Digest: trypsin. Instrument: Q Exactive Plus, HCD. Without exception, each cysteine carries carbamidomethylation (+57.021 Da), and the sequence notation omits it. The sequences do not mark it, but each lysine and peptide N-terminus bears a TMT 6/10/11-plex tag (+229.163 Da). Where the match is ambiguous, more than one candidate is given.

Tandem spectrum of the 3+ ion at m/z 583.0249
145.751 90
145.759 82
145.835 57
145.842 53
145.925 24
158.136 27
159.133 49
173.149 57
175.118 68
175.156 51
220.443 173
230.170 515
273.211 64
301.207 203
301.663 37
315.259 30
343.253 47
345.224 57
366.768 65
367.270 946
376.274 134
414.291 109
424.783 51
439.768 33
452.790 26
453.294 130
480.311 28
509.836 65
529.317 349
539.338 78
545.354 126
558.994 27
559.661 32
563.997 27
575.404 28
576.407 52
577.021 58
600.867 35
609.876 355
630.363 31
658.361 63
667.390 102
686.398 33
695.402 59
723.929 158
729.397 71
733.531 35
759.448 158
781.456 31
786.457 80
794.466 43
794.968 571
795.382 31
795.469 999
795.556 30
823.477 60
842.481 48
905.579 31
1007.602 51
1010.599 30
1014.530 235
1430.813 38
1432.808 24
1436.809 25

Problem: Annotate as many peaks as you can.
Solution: y1 376.274; y2 733.531; y2²⁺ 367.270; y3²⁺ 424.783; y4 905.579; y4²⁺ 453.294; y5²⁺ 509.836; y6²⁺ 545.354; y7²⁺ 609.876; y8²⁺ 667.390; y9²⁺ 723.929; b1 301.207; b2 414.291; b3 529.317; b4 658.361; b5 729.397; b6 842.481; b8 1014.530; b9²⁺ 686.398; y7-H2O²⁺ 600.867; a1 273.211; a4 630.363; parent-H2O³⁺ 577.021; tag ion 230.170

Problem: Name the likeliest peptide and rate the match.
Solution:
1. AIDEALGDKK (very strong, 99%)

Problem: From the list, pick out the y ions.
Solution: y1, y2, y3, y4, y5, y6, y7, y8 and y9.

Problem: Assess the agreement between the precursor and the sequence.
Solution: By calculation the m/z is 583.0238, which means an error of +1.9 ppm.

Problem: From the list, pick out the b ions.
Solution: b1, b2, b3, b4, b5, b6, b8 and b9.

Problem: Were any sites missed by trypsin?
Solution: 1, after K9.